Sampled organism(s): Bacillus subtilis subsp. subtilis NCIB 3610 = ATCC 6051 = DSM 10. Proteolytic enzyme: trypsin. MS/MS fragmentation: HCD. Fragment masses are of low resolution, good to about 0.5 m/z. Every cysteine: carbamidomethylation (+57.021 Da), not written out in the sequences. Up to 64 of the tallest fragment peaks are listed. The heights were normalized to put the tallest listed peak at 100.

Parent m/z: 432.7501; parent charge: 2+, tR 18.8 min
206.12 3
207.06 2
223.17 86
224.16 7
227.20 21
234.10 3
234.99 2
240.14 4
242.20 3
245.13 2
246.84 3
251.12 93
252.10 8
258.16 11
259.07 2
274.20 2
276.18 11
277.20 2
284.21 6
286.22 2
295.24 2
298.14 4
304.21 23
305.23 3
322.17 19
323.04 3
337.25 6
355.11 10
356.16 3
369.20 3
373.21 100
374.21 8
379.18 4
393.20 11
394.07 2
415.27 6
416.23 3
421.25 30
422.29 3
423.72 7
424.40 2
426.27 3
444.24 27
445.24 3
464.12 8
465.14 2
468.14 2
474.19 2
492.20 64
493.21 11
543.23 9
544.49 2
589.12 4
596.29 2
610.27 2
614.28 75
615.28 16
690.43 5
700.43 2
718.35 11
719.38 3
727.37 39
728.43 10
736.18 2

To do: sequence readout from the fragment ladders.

The precursor, m/z 432.7501 with charge state 2+, has neutral mass 863.486 Da.

Reading the y ions from the C-terminus, with water plus a proton (19.018) as the start:
y2 276.18: +257.16 = possibly A + W, or C(+57.02) + P, or E + K/Q, or R + T (order not shown)
y3 373.21: +97.03 = P
y4 444.24: +71.03 = A
y5 543.23: +98.99 = V
y6 614.28: +71.05 = A
y7 727.37: +113.09 = L/I
End of the y ladder to MH+: 137.12 = H

Beginning at a proton (1.007), read the b ions from the N-terminus:
b2 251.12: +250.11 = possibly H + L/I, or S + Y (order not shown)
b3 322.17: +71.05 = A
b4 421.25: +99.08 = V
b5 492.20: +70.95 = A
b7 718.35: +226.15 = possibly E + P, or L/I + L/I (order not shown)
Taking water and the last b ion from MH+ leaves 128.13 = K/Q

Between the cleavages of b 718.35 and y 276.18, by the precursor mass: 129.03 = E

Peptide matched to the spectrum: HLAVAPEK, computed mass 863.487 Da. Caveat: nothing in these steps tells L from I or K from Q.

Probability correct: 0.99
Fragment ions:
276.18 → y2
373.21 → y3
444.24 → y4
543.23 → y5
614.28 → y6
727.37 → y7
251.12 → b2
322.17 → b3
421.25 → b4
492.20 → b5
718.35 → b7
258.16 → y2-H2O
426.27 → y4-H2O
596.29 → y6-H2O
304.21 → b3-H2O
223.17 → a2
393.20 → a4
355.11 → y3-H2O or y7-H2O^2+
374.21 → y3 iso1
422.29 → b4 iso1
445.24 → y4 iso1
493.21 → b5 iso1
615.28 → y6 iso1
719.38 → b7 iso1
728.43 → y7 iso1